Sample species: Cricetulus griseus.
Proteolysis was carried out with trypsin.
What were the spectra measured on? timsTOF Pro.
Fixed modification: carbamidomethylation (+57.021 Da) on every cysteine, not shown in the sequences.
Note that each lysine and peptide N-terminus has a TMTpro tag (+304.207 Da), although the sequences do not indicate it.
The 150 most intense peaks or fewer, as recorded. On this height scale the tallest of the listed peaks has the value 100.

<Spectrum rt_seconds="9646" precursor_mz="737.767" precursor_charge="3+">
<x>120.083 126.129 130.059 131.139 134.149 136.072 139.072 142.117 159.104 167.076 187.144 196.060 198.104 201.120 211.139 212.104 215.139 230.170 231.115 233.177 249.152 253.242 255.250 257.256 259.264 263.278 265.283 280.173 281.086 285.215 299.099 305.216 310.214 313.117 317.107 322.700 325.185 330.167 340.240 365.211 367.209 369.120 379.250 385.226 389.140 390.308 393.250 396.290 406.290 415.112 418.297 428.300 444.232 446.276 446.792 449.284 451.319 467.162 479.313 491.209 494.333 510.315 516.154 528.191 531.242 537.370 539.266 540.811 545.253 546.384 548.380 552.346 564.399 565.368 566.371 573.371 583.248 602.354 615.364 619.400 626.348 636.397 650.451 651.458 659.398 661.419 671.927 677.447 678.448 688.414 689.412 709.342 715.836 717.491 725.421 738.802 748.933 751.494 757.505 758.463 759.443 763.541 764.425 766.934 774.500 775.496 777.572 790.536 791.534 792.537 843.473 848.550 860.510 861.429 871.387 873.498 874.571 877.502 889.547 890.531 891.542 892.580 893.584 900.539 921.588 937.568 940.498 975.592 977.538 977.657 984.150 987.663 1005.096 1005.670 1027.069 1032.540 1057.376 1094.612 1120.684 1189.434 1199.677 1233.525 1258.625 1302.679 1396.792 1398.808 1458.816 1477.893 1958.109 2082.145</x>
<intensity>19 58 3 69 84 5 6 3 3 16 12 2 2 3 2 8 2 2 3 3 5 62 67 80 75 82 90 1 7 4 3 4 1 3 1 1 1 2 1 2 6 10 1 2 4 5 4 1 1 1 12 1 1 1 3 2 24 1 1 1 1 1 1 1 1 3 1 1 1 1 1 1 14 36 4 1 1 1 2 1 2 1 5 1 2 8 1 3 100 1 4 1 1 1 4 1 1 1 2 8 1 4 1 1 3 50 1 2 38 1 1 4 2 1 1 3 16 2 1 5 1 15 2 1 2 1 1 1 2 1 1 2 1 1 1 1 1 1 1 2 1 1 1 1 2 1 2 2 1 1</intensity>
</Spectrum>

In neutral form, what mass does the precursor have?
With 1.00728 as the proton mass, (m/z − 1.00728) × 3 = 2210.279 Da.

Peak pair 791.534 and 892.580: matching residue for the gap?
Here the gap is 101.046, a match for threonine (T) with its residue mass of 101.048.

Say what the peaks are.
451.32	y1+
564.40	y2+
775.50	y4+
890.53	y5+
418.30	b1+
565.37	b2+
678.45	b3+
791.53	b4+
892.58	b5+
1005.67	b6+
1120.68	b7+
661.42	y3-NH3+
758.46	y4-NH3+
873.50	y5-NH3+
1302.68	y9-NH3+
874.57	b5-H2O+
987.66	b6-H2O+
537.37	a2+
650.45	a3+
763.54	a4+
299.10	internal-DNS-H2O
317.11	internal-DNS
325.19	internal-PNL
330.17	internal-TLD
120.08	Imm-F
305.22	cleaved tag
126.13	tag reporter
131.14	tag reporter
134.15	tag reporter
566.37	b2+ isotope
651.46	a3+ isotope
792.54	b4+ isotope
891.54	y5+ isotope
893.58	b5+ isotope

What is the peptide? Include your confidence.
IFLITLDNSDPNLK
Chance of being right: 99%